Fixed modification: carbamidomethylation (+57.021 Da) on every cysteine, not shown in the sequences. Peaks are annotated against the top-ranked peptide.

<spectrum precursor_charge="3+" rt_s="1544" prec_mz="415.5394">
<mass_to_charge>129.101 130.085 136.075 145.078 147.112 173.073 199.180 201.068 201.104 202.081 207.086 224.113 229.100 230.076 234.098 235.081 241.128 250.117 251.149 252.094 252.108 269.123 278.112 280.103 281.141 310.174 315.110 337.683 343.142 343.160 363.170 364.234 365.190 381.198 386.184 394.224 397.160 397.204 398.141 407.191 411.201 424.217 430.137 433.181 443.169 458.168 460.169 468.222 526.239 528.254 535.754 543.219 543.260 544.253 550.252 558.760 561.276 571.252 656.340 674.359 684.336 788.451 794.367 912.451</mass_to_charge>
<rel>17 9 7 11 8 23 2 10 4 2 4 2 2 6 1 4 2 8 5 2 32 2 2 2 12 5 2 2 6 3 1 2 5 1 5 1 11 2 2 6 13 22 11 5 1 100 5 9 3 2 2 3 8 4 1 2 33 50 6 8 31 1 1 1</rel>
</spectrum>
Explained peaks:
  458.168 b(4)
  571.252 b(5)
  561.276 y(4)
  252.108 internal HN
  684.336 b(6)
  424.217 y(3)
  129.101 y(1)-H2O
  411.201 b(7)++
  281.141 y(4)++
  468.222 b(8)++
  130.085 y(1)-NH3
  674.359 y(5)
  250.117 internal NY-CO
  147.112 y(1)
  543.260 a(5)
  136.075 imm(Y)
  656.340 a(6)
  343.142 b(3)-H2O
  407.191 y(3)-NH3
  251.149 internal IH
  365.190 internal IHN
  310.174 y(2)
  544.253 y(4)-NH3
  337.683 y(5)++
  229.100 b(2)-H2O
  224.113 internal HN-CO
  278.112 internal NY
  528.254 internal IHNY
  364.234 internal LIH
  394.224 y(6)++
Leading candidate: M(+15.99)VND(-18.01)LIHNYK - 70%
Precursor neutral mass: 1243.596 Da

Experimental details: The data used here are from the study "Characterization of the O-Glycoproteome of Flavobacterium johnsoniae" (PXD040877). Taxon: Flavobacterium johnsoniae UW101. Sample conditions: strain: UW101; material: soluble fraction; extract: SDS-PAGE gel bands, trypsin digest. The sample was digested using trypsin. The mass spectrometer was Orbitrap Fusion Lumos.